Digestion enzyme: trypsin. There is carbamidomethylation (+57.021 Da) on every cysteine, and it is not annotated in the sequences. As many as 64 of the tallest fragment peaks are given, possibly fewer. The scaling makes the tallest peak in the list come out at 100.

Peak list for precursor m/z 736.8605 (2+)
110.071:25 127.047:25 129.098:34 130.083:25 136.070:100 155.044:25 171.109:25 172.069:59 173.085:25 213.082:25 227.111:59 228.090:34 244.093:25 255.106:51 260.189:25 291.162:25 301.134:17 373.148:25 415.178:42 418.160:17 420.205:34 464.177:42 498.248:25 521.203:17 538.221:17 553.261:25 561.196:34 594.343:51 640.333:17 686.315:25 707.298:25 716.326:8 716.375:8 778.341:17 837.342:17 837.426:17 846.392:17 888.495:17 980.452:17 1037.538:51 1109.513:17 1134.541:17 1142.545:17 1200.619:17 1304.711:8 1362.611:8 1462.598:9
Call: GNTYSINEGNYIK, 0.99
Modifications: none; Calculated mass: 1471.6943 Da; Mass error: +8.2 ppm; Backbone bonds with an ion: 6 of 12; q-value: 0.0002; Neutral mass: 1471.706 Da
Peaks accounted for: y1-NH3 at 130.083 | b2-NH3 at 155.044 | b2 at 172.069 | b3-H2O at 255.106 | y2 at 260.189 | b4-H2O at 418.160 | internal-EGNY at 464.177 | y5 at 594.343 | y7 at 837.426 | y9 at 1037.538 | y10 at 1200.619